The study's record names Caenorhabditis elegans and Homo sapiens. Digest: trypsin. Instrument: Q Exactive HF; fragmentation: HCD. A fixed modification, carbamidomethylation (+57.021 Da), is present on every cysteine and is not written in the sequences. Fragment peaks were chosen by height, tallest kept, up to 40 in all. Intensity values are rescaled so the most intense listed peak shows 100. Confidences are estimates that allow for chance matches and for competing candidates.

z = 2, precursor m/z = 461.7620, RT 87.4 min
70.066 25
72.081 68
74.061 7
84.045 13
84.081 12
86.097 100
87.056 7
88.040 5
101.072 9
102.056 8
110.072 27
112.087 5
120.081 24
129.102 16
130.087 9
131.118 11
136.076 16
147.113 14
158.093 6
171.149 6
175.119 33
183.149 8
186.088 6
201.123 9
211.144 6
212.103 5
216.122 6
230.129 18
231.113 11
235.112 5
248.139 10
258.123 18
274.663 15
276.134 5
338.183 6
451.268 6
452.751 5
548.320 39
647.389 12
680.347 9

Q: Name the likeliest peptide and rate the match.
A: QFVPLYR (confident, 99%)

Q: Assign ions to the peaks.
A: immonium L/I (86.097); immonium V (72.081); y4 (548.320); y1 (175.119); immonium P (70.066); immonium F (120.081); b2-H2O (258.123); immonium Y (136.076); y4++ (274.663); immonium Q-NH3 (84.045); y5 (647.389); a2 (248.139); a1 (101.072); int PL-CO (183.149); y3 (451.268); int PL (211.144); y1-NH3 (158.093); y2 (338.183); parent-H2O++ (452.751); immonium R-NH3 (112.087); b2 (276.134)

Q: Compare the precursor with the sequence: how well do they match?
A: Calculation gives m/z 461.7609, hence an error of +2.4 ppm.

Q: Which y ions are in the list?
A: y1, y2, y3, y4 and y5.

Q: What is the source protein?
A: Coatomer subunit alpha (copa-1, Q9N4H7, Caenorhabditis elegans), residues 1181 to 1187.